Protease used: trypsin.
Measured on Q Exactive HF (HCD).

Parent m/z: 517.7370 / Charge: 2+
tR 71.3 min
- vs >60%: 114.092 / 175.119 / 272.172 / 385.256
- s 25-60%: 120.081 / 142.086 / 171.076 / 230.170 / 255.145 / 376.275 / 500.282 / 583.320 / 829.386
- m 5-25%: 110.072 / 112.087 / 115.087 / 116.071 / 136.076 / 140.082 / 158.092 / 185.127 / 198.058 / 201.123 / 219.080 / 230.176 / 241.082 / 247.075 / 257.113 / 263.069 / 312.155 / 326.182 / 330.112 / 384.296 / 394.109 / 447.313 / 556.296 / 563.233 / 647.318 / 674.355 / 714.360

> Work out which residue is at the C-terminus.
Arginine, written R.

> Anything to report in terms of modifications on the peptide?
Yes, this peptide has acetylation on the N-terminus and oxidation on M4.

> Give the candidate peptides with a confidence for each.
(ac)-VDMM(ox)DLPR - very strong

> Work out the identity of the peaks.
m/z 112.087: immonium R-NH3
m/z 114.092: a1+
m/z 142.086: b1+
m/z 158.092: y1-NH3+
m/z 175.119: y1+
m/z 219.080: int(DM-CO)
m/z 247.075: int(DM)
m/z 255.145: y2-NH3+
m/z 257.113: b2+
m/z 263.069: int(M(ox)D)
m/z 272.172: y2+
m/z 385.256: y3+
m/z 394.109: int(DMM(ox))
m/z 500.282: y4+
m/z 583.320: y5-CH4SO+
m/z 647.318: y5+
m/z 714.360: y6-CH4SO+
m/z 829.386: y7-CH4SO+

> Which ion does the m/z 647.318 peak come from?
The annotation at m/z 647.318 is y5+, which stands for the last 5 residues (MDLPR), charge 1+.